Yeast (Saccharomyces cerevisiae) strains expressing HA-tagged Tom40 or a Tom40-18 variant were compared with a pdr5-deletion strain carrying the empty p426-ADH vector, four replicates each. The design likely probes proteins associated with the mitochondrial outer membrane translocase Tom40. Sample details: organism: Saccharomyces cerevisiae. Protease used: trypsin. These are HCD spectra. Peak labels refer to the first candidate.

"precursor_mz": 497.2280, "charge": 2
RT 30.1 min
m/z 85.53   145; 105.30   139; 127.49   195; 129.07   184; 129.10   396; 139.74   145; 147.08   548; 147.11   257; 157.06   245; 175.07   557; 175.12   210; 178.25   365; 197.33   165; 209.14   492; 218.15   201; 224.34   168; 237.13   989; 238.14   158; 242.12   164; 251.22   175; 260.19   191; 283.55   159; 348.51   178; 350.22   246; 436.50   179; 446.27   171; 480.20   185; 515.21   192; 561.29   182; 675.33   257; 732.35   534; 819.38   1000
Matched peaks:
* 147.11 = y1+
* 218.15 = y2+
* 446.27 = y4+
* 561.29 = y5+
* 675.33 = y6+
* 732.35 = y7+
* 819.38 = y8+
* 175.07 = b2+
* 129.10 = y1-H2O+
* 157.06 = b2-H2O+
* 147.08 = a2+
Assignment: SSSGNDVEAK [confident, 99%]
Chemical formula: C38H64N12O19
Monoisotopic mass: 992.4411 Da
Error: +0.4 ppm
Explained intensity: 46%
Observed mass: 992.441 Da
Residues whose order the peaks leave open: V7-E8